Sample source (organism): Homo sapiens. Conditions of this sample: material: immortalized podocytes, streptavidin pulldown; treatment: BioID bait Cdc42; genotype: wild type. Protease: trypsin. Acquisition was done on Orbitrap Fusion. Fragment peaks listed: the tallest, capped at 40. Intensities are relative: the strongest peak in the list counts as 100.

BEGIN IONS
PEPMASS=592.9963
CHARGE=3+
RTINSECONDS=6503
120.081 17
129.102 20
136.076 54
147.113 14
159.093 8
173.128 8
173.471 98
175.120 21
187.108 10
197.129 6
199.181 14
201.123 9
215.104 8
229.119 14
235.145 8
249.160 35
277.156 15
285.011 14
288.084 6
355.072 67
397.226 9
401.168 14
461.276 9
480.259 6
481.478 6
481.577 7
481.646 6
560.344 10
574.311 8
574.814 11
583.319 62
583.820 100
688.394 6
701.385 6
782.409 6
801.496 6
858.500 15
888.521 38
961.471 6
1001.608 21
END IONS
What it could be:
* IYVDDGLISLQVK[Carboxymethyl]QK (confidence 0.70)
Measured neutral mass: 1775.967 Da
Assigned peaks:
136.08 → Imm-Y
888.52 → y7
249.16 → a2
1001.61 → y8
129.10 → y1-H2O
277.16 → b2
147.11 → y1
401.17 → int. DDGL
560.34 → y4
461.28 → y3
688.39 → y5
701.39 → y12++
801.50 → y6
288.08 → int. DDG